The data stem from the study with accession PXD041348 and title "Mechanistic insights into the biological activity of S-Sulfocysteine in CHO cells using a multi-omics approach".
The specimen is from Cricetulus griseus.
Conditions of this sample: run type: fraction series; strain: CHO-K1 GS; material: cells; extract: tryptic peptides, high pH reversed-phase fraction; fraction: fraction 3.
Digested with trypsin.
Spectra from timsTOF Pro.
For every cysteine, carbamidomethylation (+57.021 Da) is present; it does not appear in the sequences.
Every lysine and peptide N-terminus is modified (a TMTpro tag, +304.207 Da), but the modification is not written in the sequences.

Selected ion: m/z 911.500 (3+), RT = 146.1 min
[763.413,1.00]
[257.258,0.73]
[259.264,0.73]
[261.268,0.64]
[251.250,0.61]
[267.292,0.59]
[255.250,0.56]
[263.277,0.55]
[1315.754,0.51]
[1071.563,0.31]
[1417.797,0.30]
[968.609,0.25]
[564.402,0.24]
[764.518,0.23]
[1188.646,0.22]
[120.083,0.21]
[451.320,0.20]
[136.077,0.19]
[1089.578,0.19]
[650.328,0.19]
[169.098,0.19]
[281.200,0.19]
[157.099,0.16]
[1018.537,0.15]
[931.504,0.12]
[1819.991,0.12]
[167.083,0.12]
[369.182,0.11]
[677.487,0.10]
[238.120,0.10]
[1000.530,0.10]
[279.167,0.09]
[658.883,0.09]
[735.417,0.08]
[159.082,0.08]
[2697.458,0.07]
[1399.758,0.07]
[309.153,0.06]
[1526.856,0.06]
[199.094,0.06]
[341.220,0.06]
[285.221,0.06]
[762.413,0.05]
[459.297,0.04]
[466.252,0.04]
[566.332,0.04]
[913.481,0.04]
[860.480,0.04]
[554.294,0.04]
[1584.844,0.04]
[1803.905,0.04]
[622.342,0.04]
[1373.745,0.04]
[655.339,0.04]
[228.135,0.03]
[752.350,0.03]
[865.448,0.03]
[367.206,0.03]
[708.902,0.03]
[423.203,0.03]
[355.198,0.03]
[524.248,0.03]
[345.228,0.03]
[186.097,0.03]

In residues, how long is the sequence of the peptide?
Peptide length = 20 residues.

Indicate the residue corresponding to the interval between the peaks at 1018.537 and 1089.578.
Difference 71.041, in line with alanine (A) (residue mass 71.037).

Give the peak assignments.
451.320	y1 +K
564.402	y2 +L
677.487	y3 +L
764.518	y4 +S
968.609	y6 +GF
566.332	y7++ +Y
1315.754	y9 +PS
708.902	y10++ +T
650.328	b3 +ESE
763.413	b4 +I
931.504	b6 +PA
1018.537	b7 +S
1089.578	b8 +A
1188.646	b9 +V
1526.856	y11-H2O
1000.530	b7-H2O
1071.563	b8-H2O
1803.905	b15-H2O
622.342	a3
735.417	a4
554.294	internal PASAVQ
120.083	imm(F)
136.077	imm(Y)

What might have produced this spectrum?
#1 ESEIPASAVQTPSYGFSLLK (0.99)

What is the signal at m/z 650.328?
The peak at m/z 650.328 is b3: the first 3 residues (ESE), charge 1+.